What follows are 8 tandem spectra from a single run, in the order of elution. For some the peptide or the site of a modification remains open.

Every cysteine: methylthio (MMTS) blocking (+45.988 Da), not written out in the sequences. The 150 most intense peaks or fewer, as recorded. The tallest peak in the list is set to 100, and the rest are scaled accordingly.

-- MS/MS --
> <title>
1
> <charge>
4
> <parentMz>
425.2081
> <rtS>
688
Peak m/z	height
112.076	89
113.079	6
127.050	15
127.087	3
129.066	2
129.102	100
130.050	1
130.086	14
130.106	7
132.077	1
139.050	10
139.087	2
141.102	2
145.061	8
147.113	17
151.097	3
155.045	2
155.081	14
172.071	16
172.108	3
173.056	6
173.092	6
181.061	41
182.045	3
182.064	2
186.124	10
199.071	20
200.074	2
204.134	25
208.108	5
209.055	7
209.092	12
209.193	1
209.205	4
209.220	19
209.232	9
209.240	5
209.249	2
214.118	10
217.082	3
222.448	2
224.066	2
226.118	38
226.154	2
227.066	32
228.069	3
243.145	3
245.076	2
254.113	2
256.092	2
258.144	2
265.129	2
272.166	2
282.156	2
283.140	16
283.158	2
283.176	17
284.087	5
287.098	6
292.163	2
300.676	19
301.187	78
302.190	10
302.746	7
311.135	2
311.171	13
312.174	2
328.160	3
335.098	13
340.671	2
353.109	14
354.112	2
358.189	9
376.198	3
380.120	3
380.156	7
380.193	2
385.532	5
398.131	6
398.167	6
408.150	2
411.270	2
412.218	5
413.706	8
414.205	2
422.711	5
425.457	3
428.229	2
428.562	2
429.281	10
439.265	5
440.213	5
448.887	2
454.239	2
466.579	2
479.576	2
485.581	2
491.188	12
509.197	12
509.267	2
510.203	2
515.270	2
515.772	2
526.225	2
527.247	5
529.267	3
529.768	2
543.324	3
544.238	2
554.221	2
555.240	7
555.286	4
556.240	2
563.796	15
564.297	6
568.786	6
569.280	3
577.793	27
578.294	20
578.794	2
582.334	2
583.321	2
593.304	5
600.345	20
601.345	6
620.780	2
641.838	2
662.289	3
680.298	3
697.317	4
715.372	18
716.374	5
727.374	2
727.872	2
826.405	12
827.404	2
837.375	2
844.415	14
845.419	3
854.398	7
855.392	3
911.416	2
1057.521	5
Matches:
1) EDGNKPGK(+27.99)EDGNKPGK - 0.90
PTMs: formylation on K8; Calculated monoisotopic mass: 1696.8016 Da; Error: +1.0 ppm; Explained intensity: 52%; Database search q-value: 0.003; Protein: Immunoglobulin G-binding protein A (spa, P38507)
Assigned peaks: 129.102 y1-H2O, 130.086 y1-NH3, 130.106 y1-H2O M+1, 147.113 y1, 151.097 y3²⁺, 186.124 y2-H2O, 204.134 y2, 217.082 a2, 227.066 b2-H2O, 228.069 b2-H2O M+1, 245.076 b2, 272.166 y5²⁺, 283.176 y3-H2O, 284.087 b3-H2O, 287.098 int(DGN), 292.163 y6-NH3²⁺, 300.676 y6²⁺, 301.187 y3, 302.190 y3 M+1, 311.171 int(PGK(+27.99)), 312.174 int(PGK(+27.99)) M+1, 358.189 y7²⁺, 385.532 y11³⁺, 398.131 b4-H2O, 411.270 y4-H2O, 413.706 y8-H2O²⁺, 414.205 y8-H2O²⁺ M+1, 422.711 y8²⁺, 428.229 y12³⁺, 428.562 y12³⁺ M+1, 429.281 y4, 439.265 int(KPGK(+27.99)), 440.213 int(PGK(+27.99)E), 526.225 b5-H2O, 529.267 y10²⁺, 529.768 y10²⁺ M+1, 543.324 y5, 544.238 b5, 555.240 int(PGK(+27.99)ED), 556.240 int(PGK(+27.99)ED) M+1, 568.786 y11-H2O²⁺, 569.280 y11-NH3²⁺, 577.793 y11²⁺, 578.294 y11²⁺ M+1, 578.794 y11²⁺ M+2, 583.321 y6-NH3, 600.345 y6, 601.345 y6 M+1, 641.838 y12²⁺, 680.298 b7-H2O, 715.372 y7, 716.374 y7 M+1, 727.374 y14²⁺, 727.872 y14²⁺ M+1, 826.405 y8-H2O, 827.404 y8-H2O M+1, 837.375 b8-NH3, 844.415 y8, 845.419 y8 M+1, 854.398 b8, 1057.521 y10

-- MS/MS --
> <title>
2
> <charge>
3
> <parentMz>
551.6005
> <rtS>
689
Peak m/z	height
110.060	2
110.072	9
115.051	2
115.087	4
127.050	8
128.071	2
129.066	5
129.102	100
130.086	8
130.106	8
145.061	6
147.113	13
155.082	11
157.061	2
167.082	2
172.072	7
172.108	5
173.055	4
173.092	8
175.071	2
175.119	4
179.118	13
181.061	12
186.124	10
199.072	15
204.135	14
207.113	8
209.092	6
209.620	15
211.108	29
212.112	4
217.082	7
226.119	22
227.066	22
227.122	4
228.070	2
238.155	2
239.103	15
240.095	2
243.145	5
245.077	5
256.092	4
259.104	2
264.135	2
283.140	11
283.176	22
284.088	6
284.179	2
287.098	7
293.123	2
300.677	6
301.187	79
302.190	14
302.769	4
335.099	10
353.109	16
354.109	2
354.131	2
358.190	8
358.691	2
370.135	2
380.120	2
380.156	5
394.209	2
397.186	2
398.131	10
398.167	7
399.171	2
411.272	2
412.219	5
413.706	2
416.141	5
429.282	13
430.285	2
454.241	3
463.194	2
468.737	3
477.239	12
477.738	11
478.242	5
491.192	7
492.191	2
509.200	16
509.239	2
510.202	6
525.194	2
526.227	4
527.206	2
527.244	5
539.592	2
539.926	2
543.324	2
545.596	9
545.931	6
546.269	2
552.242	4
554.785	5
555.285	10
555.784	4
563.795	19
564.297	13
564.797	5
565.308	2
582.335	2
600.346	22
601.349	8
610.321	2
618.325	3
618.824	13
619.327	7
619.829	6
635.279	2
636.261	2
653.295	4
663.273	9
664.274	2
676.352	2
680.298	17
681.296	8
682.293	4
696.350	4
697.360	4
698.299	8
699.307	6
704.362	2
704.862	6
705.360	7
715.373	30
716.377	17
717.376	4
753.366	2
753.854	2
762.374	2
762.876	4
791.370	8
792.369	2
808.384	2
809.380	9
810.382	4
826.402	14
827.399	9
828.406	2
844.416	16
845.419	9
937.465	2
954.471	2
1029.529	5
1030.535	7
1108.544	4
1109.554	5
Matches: no confident match

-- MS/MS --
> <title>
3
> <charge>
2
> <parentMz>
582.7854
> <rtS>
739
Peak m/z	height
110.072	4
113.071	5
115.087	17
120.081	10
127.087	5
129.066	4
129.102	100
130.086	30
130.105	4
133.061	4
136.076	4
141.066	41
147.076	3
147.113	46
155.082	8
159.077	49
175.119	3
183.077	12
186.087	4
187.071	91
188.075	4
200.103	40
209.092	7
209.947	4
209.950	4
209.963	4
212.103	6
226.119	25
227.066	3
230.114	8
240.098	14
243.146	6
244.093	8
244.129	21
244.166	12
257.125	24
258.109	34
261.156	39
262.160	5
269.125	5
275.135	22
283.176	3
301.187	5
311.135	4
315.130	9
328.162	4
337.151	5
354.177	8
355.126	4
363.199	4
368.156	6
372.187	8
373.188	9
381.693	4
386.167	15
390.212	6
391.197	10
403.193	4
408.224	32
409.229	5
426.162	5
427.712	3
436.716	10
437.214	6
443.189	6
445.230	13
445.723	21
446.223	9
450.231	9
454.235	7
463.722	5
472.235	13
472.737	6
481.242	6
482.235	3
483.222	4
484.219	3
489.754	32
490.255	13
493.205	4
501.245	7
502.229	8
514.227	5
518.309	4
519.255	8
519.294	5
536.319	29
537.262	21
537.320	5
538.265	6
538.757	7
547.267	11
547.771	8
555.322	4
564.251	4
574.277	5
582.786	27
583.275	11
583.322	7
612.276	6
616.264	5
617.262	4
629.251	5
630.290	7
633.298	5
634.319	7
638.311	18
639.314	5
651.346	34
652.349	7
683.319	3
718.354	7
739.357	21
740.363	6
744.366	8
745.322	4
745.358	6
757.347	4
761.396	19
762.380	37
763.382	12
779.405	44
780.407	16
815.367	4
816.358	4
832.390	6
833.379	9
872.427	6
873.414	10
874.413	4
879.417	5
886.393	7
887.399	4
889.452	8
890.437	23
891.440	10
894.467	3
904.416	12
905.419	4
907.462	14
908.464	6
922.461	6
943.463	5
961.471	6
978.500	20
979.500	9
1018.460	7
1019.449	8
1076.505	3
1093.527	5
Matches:
1) ADAQQN(+0.98)KFNK - 0.99
PTMs: deamidation on N6; Calculated monoisotopic mass: 1163.5571 Da; Error: -0.7 ppm; Explained intensity: 65%; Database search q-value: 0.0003; Protein: Immunoglobulin G-binding protein A (spa, P38507)
Assigned peaks: 120.081 Imm-F, 129.102 y1-H2O, 130.086 y1-NH3, 130.105 y1-H2O M+1, 147.113 y1, 159.077 a2, 187.071 b2, 188.075 b2 M+1, 200.103 int(AQ), 230.114 a3, 240.098 b3-H2O, 243.146 y2-H2O, 244.093 int(QN(+0.98)), 244.129 y2-NH3, 257.125 int(QQ), 258.109 b3, 261.156 y2, 262.160 y2 M+1, 315.130 int(DAQ), 328.162 int(AQQ), 368.156 b4-H2O, 372.187 int(QN(+0.98)K), 381.693 y6-NH3²⁺, 386.167 b4, 390.212 y3-H2O, 391.197 y3-NH3, 408.224 y3, 409.229 y3 M+1, 443.189 int(DAQQ), 445.723 y7-NH3²⁺, 446.223 y7-NH3²⁺ M+1, 454.235 y7²⁺, 481.242 y8-NH3²⁺, 489.754 y8²⁺, 490.255 y8²⁺ M+1, 514.227 b5, 518.309 y4-H2O, 519.255 int(QN(+0.98)KF), 519.294 y4-NH3, 536.319 y4, 537.320 y4 M+1, 538.757 y9-NH3²⁺, 547.267 y9²⁺, 547.771 y9²⁺ M+1, 574.277 p-NH3²⁺, 582.786 p²⁺, 629.251 b6, 634.319 y5-NH3, 651.346 y5, 652.349 y5 M+1, 757.347 b7, 762.380 y6-NH3, 763.382 y6-NH3 M+1, 779.405 y6, 780.407 y6 M+1, 890.437 y7-NH3, 891.440 y7-NH3 M+1, 904.416 b8, 905.419 b8 M+1, 907.462 y7, 908.464 y7 M+1, 961.471 y8-NH3, 978.500 y8, 979.500 y8 M+1, 1018.460 b9, 1076.505 y9-NH3, 1093.527 y9

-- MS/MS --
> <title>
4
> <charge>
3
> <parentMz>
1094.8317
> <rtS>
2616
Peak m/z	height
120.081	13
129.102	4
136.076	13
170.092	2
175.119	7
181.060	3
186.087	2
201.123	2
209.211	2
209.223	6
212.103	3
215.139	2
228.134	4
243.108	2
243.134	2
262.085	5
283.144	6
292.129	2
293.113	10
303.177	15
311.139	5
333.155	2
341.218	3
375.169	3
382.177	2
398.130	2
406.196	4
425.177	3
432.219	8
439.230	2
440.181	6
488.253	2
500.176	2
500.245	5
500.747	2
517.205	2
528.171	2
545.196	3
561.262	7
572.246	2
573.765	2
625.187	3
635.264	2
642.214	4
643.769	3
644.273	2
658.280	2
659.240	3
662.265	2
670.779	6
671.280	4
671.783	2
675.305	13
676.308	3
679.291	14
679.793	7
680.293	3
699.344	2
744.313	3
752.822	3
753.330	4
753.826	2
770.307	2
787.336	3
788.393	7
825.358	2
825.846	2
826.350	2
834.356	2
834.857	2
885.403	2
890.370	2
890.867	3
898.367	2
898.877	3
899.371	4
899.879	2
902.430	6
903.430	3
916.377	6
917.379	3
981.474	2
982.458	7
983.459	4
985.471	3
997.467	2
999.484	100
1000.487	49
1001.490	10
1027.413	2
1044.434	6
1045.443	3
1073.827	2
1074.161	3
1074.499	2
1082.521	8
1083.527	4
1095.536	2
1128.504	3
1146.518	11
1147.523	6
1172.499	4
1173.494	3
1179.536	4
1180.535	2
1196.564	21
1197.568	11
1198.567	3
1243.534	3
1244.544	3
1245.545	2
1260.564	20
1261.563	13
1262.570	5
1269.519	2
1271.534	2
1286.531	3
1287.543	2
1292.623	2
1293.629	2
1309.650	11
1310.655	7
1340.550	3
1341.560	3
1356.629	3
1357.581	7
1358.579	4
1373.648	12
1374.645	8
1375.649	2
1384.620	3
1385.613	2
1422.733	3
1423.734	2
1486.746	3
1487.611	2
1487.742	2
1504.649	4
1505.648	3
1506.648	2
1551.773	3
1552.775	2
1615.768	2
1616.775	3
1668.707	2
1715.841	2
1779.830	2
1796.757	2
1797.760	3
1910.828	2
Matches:
1) ADNN(-17.03)FNKEQQNAFYEILNM(+15.99)PNLNEEQR - 0.35
2) ADN(-17.03)NFNKEQQNAFYEILNM(+15.99)PNLNEEQR - 0.35
Localization is not certain.
Assigned peaks (best match): 120.081 Imm-F, 136.076 Imm-Y, 175.119 y1, 186.087 int(NA), 212.103 int(PN), 215.139 int(EI-CO), 228.134 int(LN), 243.108 int(QN), 243.134 int(EI), 262.085 int(NM(+15.99)), 283.144 int(FY-CO), 293.113 int(YE), 303.177 y2, 311.139 int(FY), 333.155 int(NAF), 341.218 int(ILN), 375.169 int(LNM(+15.99)), 382.177 int(AFY), 398.130 b4, 406.196 int(YEI), 432.219 y3, 439.230 int(PNLN), 440.181 int(FYE), 488.253 int(ILNM(+15.99)), 500.245 y8²⁺, 500.747 y8²⁺ M+1, 517.205 a5, 528.171 b5-NH3, 545.196 b5, 561.262 y4, 573.765 y9²⁺, 635.264 b11-NH3²⁺, 642.214 b6-NH3, 643.769 b11²⁺, 644.273 b11²⁺ M+1, 658.280 y5-NH3, 659.240 b6, 670.779 b12-NH3²⁺, 671.280 b12-NH3²⁺ M+1, 671.783 b12-NH3²⁺ M+2, 675.305 y5, 676.308 y5 M+1, 679.291 b12²⁺, 679.793 b12²⁺ M+1, 680.293 b12²⁺ M+2, 744.313 b13-NH3²⁺, 752.822 b13²⁺, 753.330 b13²⁺ M+1, 753.826 b13²⁺ M+2, 770.307 b7-NH3, 787.336 b7, 788.393 y6, 825.358 b14-H2O²⁺, 825.846 b14-NH3²⁺, 826.350 b14-NH3²⁺ M+1, 834.356 b14²⁺, 834.857 b14²⁺ M+1, 885.403 y7-NH3, 890.370 b15-NH3²⁺, 890.867 b15-NH3²⁺ M+1, 898.367 b8-H2O, 898.877 b15²⁺, 899.371 b15²⁺ M+1, 899.879 b15²⁺ M+2, 902.430 y7, 903.430 y7 M+1, 916.377 b8, 917.379 b8 M+1, 981.474 y8-H2O, 982.458 y8-NH3, 983.459 y8-NH3 M+1, 999.484 y8, 1000.487 y8 M+1, 1001.490 y8 M+2, 1027.413 b9-NH3, 1044.434 b9, 1045.443 b9 M+1, 1082.521 y9-CH4SO, 1083.527 y9-CH4SO M+1, 1128.504 y9-H2O, 1146.518 y9, 1147.523 y9 M+1, 1172.499 b10, 1173.494 b10 M+1, 1196.564 y10-CH4SO, 1197.568 y10-CH4SO M+1, 1198.567 y10-CH4SO M+2, 1243.534 y10-NH3, 1244.544 y10-NH3 M+1, 1245.545 y10-NH3 M+2, 1260.564 y10, 1261.563 y10 M+1, 1262.570 y10 M+2, 1269.519 b11-NH3, 1286.531 b11, 1287.543 b11 M+1, 1309.650 y11-CH4SO, 1310.655 y11-CH4SO M+1, 1340.550 b12-NH3, 1341.560 b12-NH3 M+1, 1356.629 y11-NH3, 1357.581 b12, 1358.579 b12 M+1, 1373.648 y11, 1374.645 y11 M+1, 1375.649 y11 M+2, 1422.733 y12-CH4SO, 1423.734 y12-CH4SO M+1, 1486.746 y12, 1487.611 b13-NH3, 1487.742 y12 M+1, 1504.649 b13, 1505.648 b13 M+1, 1506.648 b13 M+2, 1551.773 y13-CH4SO, 1552.775 y13-CH4SO M+1, 1615.768 y13, 1616.775 y13 M+1, 1796.757 b15, 1797.760 b15 M+1

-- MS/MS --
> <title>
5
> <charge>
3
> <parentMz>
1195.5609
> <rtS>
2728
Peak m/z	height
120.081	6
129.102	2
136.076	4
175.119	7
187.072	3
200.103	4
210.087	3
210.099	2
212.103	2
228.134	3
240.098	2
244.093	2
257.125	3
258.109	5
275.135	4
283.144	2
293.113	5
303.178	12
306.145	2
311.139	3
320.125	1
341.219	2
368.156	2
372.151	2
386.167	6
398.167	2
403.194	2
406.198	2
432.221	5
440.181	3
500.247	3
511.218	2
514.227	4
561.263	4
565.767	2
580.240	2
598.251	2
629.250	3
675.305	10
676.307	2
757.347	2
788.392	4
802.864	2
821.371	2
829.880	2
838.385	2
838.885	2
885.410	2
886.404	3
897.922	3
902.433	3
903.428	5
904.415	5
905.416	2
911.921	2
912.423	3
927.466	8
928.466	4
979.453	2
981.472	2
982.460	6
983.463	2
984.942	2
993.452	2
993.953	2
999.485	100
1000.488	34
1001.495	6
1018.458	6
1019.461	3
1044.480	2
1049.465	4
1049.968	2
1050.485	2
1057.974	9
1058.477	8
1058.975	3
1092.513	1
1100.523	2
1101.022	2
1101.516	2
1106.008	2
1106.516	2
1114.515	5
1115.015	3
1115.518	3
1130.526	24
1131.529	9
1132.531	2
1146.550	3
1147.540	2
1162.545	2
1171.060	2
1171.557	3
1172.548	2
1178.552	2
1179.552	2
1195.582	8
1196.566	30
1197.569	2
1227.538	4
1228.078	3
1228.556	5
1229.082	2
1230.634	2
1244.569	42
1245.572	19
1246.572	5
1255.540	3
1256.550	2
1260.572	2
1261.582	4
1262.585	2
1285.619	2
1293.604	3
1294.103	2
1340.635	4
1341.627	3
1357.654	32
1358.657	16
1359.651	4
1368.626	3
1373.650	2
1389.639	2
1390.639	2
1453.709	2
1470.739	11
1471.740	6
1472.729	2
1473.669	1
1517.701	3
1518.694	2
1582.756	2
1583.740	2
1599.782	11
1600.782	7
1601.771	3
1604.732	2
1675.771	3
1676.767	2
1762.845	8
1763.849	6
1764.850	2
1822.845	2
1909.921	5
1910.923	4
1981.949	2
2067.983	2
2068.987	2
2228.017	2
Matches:
1) ADAQQN(+0.98)KFNKDQQSAFYEILNMPNLNEEQR - 0.95
PTMs: deamidation on N6; Calculated monoisotopic mass: 3583.6638 Da; Error: -0.8 ppm; Explained intensity: 82%; Protein: Immunoglobulin G-binding protein A (spa, P38507)
Assigned peaks: 120.081 Imm-F, 136.076 Imm-Y, 175.119 y1, 187.072 b2, 200.103 int(AQ), 212.103 int(PN), 228.134 int(LN), 240.098 b3-H2O, 244.093 int(QN(+0.98)), 257.125 int(QQ), 258.109 b3, 283.144 int(FY-CO), 293.113 int(YE), 303.178 y2, 306.145 int(SAF), 311.139 int(FY), 341.219 int(ILN), 368.156 b4-H2O, 372.151 int(QQN(+0.98)), 386.167 b4, 406.198 int(YEI), 432.221 y3, 440.181 int(FYE), 500.247 y8²⁺, 511.218 int(AFYE), 514.227 b5, 561.263 y4, 565.767 y9²⁺, 629.250 b6, 675.305 y5, 676.307 y5 M+1, 757.347 b7, 788.392 y6, 802.864 b14²⁺, 829.880 b15-NH3²⁺, 838.385 b15²⁺, 838.885 b15²⁺ M+1, 885.410 y7-NH3, 886.404 b8-H2O, 902.433 y7, 904.415 b8, 905.416 b8 M+1, 911.921 b16²⁺, 912.423 b16²⁺ M+1, 981.472 y8-H2O, 982.460 y8-NH3, 983.463 y8-NH3 M+1, 984.942 b17-NH3²⁺, 993.452 b17²⁺, 993.953 b17²⁺ M+1, 999.485 y8, 1000.488 y8 M+1, 1001.495 y8 M+2, 1018.458 b9, 1019.461 b9 M+1, 1049.465 b18-NH3²⁺, 1049.968 b18-NH3²⁺ M+1, 1057.974 b18²⁺, 1058.477 b18²⁺ M+1, 1058.975 b18²⁺ M+2, 1106.008 b19-NH3²⁺, 1106.516 b19-NH3²⁺ M+1, 1114.515 b19²⁺, 1115.015 b19²⁺ M+1, 1115.518 b19²⁺ M+2, 1130.526 y9, 1131.529 y9 M+1, 1132.531 y9 M+2, 1146.550 b10, 1162.545 y19²⁺, 1171.060 b20²⁺, 1171.557 b20²⁺ M+1, 1227.538 y10-NH3, 1228.078 b21²⁺, 1244.569 y10, 1245.572 y10 M+1, 1246.572 y10 M+2, 1261.582 b11, 1262.585 b11 M+1, 1293.604 b22²⁺, 1294.103 b22²⁺ M+1, 1340.635 y11-NH3, 1341.627 y11-NH3 M+1, 1357.654 y11, 1358.657 y11 M+1, 1359.651 y11 M+2, 1389.639 b12, 1390.639 b12 M+1, 1453.709 y12-NH3, 1470.739 y12, 1471.740 y12 M+1, 1517.701 b13, 1518.694 b13 M+1, 1582.756 y13-NH3, 1599.782 y13, 1600.782 y13 M+1, 1604.732 b14, 1675.771 b15, 1676.767 b15 M+1, 1762.845 y14, 1763.849 y14 M+1, 1764.850 y14 M+2, 1822.845 b16, 1909.921 y15, 1910.923 y15 M+1, 2067.983 y17, 2068.987 y17 M+1, 2228.017 b19

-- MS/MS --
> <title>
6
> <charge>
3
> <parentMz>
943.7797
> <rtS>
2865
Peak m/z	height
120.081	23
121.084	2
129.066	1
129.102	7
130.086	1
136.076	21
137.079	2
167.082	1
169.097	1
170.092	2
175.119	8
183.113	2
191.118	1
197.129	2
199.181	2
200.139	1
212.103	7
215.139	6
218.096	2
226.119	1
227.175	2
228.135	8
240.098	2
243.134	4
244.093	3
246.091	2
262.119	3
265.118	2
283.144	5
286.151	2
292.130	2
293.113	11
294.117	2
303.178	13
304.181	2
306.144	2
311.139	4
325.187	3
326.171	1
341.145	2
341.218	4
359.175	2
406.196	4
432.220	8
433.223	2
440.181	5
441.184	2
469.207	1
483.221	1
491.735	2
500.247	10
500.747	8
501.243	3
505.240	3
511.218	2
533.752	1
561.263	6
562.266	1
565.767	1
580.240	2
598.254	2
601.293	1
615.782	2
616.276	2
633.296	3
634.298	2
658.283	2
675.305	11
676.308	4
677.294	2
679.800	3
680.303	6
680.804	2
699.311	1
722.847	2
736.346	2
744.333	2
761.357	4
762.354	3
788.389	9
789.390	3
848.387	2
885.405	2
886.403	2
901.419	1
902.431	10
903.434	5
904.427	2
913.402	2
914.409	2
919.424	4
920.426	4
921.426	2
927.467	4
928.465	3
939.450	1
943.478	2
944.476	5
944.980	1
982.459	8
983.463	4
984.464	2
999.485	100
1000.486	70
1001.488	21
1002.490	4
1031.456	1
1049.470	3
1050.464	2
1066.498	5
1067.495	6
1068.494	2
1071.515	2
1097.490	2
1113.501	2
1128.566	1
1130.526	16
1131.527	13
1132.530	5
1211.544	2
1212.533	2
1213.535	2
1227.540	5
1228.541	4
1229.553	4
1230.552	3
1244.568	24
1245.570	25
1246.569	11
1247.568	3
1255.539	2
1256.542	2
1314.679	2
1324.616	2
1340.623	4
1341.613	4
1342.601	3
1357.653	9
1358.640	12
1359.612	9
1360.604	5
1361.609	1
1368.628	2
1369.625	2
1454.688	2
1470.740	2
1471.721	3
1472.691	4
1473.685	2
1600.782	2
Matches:
1) FNKDQQSAFYEILNMPNLNEEQR picked at isotope +1 - 0.75
2) FNKDQQSAFYEILN(+0.98)MPNLNEEQR - 0.10
The 1 Da shift has two readings: isotope or deamidation.
Protein: Immunoglobulin G-binding protein A (spa, P38507)
Assigned peaks (best match): 120.081 Imm-F, 121.084 Imm-F M+1, 136.076 Imm-Y, 137.079 Imm-Y M+1, 175.119 y1, 199.181 int(IL-CO), 200.139 int(LN-CO), 212.103 int(PN), 215.139 int(EI-CO), 218.096 int(NM-CO), 227.175 int(IL), 228.135 int(LN), 243.134 int(EI), 244.093 int(DQ), 246.091 int(NM), 262.119 b2, 265.118 int(YE-CO), 283.144 int(FY-CO), 286.151 y2-NH3, 293.113 int(YE), 294.117 int(YE) M+1, 303.178 y2, 304.181 y2 M+1, 306.144 int(SAF), 311.139 int(FY), 325.187 int(PNL), 341.218 int(ILN), 359.175 int(LNM), 406.196 int(YEI), 432.220 y3, 433.223 y3 M+1, 440.181 int(FYE), 441.184 int(FYE) M+1, 469.207 int(SAFY), 491.735 y8-NH3²⁺, 500.247 y8²⁺, 500.747 y8²⁺ M+1, 505.240 b4, 511.218 int(AFYE), 533.752 b9²⁺, 561.263 y4, 562.266 y4 M+1, 565.767 y9²⁺, 633.296 b5, 634.298 b5 M+1, 658.283 y5-NH3, 675.305 y5, 676.308 y5 M+1, 679.800 b11²⁺, 680.303 b11²⁺ M+1, 680.804 b11²⁺ M+2, 736.346 b12²⁺, 744.333 b6-NH3, 761.357 b6, 762.354 b6 M+1, 788.389 y6, 789.390 y6 M+1, 848.387 b7, 885.405 y7-NH3, 886.403 y7-NH3 M+1, 901.419 b8-H2O, 902.431 y7, 903.434 y7 M+1, 919.424 b8, 920.426 b8 M+1, 921.426 b8 M+2, 982.459 y8-NH3, 983.463 y8-NH3 M+1, 984.464 y8-NH3 M+2, 999.485 y8, 1000.486 y8 M+1, 1001.488 y8 M+2, 1002.490 y8 M+3, 1049.470 b9-NH3, 1050.464 b9-NH3 M+1, 1066.498 b9, 1067.495 b9 M+1, 1068.494 b9 M+2, 1113.501 y9-NH3, 1130.526 y9, 1131.527 y9 M+1, 1132.530 y9 M+2, 1211.544 b10-H2O, 1212.533 b10-NH3, 1213.535 b10-NH3 M+1, 1227.540 y10-NH3, 1228.541 y10-NH3 M+1, 1229.553 y10-NH3 M+2, 1230.552 y10-NH3 M+3, 1244.568 y10, 1245.570 y10 M+1, 1246.569 y10 M+2, 1247.568 y10 M+3, 1340.623 y11-NH3, 1357.653 y11, 1470.740 y12

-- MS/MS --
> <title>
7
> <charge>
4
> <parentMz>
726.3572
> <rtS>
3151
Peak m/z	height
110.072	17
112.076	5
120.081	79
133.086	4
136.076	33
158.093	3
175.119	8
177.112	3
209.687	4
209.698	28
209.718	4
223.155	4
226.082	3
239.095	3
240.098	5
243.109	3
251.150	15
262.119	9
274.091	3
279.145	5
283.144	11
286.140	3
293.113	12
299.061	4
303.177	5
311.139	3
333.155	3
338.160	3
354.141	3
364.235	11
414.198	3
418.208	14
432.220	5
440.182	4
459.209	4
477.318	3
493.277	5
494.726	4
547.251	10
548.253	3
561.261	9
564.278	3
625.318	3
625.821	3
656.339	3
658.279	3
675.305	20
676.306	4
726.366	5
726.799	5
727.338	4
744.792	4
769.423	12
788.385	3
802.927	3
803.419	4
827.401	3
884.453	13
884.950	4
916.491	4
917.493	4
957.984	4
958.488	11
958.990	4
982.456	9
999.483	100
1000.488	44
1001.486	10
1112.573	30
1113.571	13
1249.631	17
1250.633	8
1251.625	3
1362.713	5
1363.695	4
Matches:
1) FNK(+27.99)EQQNAFYEILHLPNLNEEQR - 0.90
PTMs: formylation on K3; Calculated monoisotopic mass: 2901.4046 Da; Error: -1.7 ppm; Explained intensity: 81%; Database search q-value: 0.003; Protein: Immunoglobulin G-binding protein A (spa, P38507)
Assigned peaks: 110.072 Imm-H, 120.081 Imm-F, 136.076 Imm-Y, 158.093 y1-NH3, 175.119 y1, 223.155 int(LH-CO), 243.109 int(QN), 251.150 int(LH), 262.119 b2, 283.144 int(FY-CO), 286.140 int(K(+27.99)E), 293.113 int(YE), 303.177 y2, 311.139 int(FY), 333.155 int(NAF), 338.160 b5²⁺, 364.235 int(ILH), 414.198 int(K(+27.99)EQ), 418.208 b3, 432.220 y3, 440.182 int(FYE), 459.209 b7²⁺, 477.318 int(ILHL), 493.277 int(EILH), 494.726 b8²⁺, 547.251 b4, 548.253 b4 M+1, 561.261 y4, 625.318 y10²⁺, 625.821 y10²⁺ M+1, 658.279 b5-NH3, 675.305 b5, 676.306 b5 M+1, 788.385 y6, 802.927 y13²⁺, 827.401 b13²⁺, 884.453 y14²⁺, 884.950 y14²⁺ M+1, 957.984 y15²⁺, 982.456 y8-NH3, 999.483 y8, 1000.488 y8 M+1, 1001.486 y8 M+2, 1112.573 y9, 1113.571 y9 M+1, 1249.631 y10, 1250.633 y10 M+1, 1362.713 y11

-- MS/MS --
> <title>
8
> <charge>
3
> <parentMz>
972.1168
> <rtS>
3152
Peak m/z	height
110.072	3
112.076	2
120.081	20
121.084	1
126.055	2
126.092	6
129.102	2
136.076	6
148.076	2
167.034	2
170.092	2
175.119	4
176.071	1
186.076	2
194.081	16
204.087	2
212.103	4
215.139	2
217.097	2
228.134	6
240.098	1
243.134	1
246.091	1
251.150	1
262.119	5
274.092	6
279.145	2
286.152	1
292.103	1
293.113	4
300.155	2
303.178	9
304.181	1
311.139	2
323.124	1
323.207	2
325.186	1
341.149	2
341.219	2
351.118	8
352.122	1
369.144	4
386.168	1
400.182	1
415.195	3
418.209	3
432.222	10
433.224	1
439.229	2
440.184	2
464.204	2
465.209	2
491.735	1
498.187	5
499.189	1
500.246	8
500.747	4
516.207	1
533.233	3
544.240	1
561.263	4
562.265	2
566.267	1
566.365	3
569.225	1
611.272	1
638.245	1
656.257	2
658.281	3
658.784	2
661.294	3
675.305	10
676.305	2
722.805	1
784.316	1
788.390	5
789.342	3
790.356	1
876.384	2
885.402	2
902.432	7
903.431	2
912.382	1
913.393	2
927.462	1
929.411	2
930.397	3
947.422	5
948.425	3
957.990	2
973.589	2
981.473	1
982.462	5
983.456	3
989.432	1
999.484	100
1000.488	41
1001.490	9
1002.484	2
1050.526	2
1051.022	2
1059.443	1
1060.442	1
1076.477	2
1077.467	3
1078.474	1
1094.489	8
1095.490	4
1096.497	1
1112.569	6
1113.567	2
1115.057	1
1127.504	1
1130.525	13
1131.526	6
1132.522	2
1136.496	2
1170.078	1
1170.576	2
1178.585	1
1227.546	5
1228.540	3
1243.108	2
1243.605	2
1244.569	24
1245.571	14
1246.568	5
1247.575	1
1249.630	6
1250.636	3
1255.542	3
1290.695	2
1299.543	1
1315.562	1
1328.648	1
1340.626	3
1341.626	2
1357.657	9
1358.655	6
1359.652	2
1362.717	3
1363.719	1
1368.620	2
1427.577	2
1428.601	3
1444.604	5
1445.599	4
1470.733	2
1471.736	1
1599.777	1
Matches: no peptide assigned

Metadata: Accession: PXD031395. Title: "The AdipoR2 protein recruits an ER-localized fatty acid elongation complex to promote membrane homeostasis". The study covers Caenorhabditis elegans and Homo sapiens. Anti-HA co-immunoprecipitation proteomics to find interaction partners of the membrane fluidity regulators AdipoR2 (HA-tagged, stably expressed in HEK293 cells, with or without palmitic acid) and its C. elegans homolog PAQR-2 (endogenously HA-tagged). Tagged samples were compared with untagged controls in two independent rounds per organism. Peptides were produced with trypsin as the protease. Note that fragmentation was by HCD.